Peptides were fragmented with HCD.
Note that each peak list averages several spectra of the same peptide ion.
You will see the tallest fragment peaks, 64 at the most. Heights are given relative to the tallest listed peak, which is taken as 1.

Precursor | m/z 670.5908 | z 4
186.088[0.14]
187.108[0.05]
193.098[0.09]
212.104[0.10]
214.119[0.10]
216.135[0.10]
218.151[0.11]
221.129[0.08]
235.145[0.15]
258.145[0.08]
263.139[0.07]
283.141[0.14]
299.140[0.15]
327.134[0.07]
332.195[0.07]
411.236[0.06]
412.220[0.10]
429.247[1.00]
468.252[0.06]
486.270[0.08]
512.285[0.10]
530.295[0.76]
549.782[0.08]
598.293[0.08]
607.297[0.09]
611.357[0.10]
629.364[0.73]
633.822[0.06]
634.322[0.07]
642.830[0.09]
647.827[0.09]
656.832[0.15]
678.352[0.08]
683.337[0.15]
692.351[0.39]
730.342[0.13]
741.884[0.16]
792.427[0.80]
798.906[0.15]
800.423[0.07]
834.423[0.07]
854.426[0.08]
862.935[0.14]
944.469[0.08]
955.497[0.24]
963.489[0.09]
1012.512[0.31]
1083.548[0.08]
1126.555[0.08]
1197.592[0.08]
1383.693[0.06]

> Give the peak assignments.
186.088 = internal NA | 187.108 = internal SV | 212.104 = internal PN | 214.119 = internal VN | 216.135 = b2 | 218.151 = y2 | 235.145 = internal YV-CO | 258.145 = internal SVA | 263.139 = internal YV | 283.141 = internal PNA | 299.140 = internal YY-CO | 327.134 = internal YY | 332.195 = y3 | 411.236 = y4-H2O | 412.220 = y4-NH3 | 429.247 = y4 | 512.285 = y5-H2O | 530.295 = y5 | 598.293 = b10-H2O²⁺ | 607.297 = b10²⁺ | 611.357 = y6-H2O | 629.364 = y6 | 647.827 = b11-H2O²⁺ | 656.832 = b11²⁺ | 692.351 = b12²⁺ | 741.884 = b13²⁺ | 792.427 = y7 | 798.906 = b14²⁺ | 800.423 = b7 | 834.423 = b15²⁺ | 854.426 = b16-NH3²⁺ | 862.935 = b16²⁺ | 944.469 = b17²⁺ | 955.497 = y8 | 963.489 = b8 | 1012.512 = y9 | 1083.548 = y10 | 1126.555 = b9 | 1197.592 = y11 | 1383.693 = b12

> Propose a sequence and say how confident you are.
SKVKDQNYYSVAVNAGYYVTPNAK
Match probability: 0.99

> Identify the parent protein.
Protease 7 (ompT, P09169), residues 243 to 266.

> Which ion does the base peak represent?
It is y4 at m/z 429.247: the last 4 residues (PNAK), charge 1+.

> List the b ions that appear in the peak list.
b2, b7, b8, b9, b10, b11, b12, b13, b14, b15, b16 and b17.

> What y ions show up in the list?
y2, y3, y4, y5, y6, y7, y8, y9, y10 and y11.